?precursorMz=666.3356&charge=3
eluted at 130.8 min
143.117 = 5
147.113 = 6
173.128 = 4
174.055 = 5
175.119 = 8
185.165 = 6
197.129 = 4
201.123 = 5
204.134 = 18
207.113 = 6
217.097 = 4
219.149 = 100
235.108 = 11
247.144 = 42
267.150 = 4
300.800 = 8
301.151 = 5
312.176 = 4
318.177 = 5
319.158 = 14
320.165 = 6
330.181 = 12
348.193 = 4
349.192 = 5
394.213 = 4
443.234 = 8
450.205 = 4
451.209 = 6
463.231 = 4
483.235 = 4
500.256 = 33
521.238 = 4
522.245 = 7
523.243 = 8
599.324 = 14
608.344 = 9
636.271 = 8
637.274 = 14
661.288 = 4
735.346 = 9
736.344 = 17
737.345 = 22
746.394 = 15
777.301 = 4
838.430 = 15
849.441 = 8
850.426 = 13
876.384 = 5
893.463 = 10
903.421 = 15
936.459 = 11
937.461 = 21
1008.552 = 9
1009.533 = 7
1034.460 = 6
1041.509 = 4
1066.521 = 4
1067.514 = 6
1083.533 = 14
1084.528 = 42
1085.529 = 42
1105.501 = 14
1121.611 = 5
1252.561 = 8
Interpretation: EGSIGDM(+15.99)AVLGITESFQVK [0.90]
PTMs: oxidation on M7
Formula: C86H141N21O31S
Theoretical neutral mass: 1995.9823 Da
Mass error: +1.3 ppm
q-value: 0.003
Protein: T-complex protein 1 subunit beta (Cct2, Q5XIM9)
Order not shown by the fragments: E1-A8, G11-I12, T13-E14, S15-V18
What each peak is:
147.113: y1
608.344: y5
777.301: b8
838.430: y7
876.384: b9
1008.552: y9
1121.611: y10
Probably co-isolated: RLDMELEM(+15.99)AFFVGPGNR [z=3] - y1 175.119, y4 443.234, y5 500.256, y6 599.324, y7 746.394, y8 893.463, b8 1034.460, b9 1105.501

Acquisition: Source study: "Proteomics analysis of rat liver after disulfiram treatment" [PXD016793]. The biological source of the sample is Rattus norvegicus. Sample details: strain: Sprague-Dawley; material: liver; treatment: disulfiram; dose: 100 mg/kg body weight; medium: standard diet; time: 12 weeks. Digestion was done with trypsin. Mass spectrometer: Q Exactive. Fragmentation method: HCD.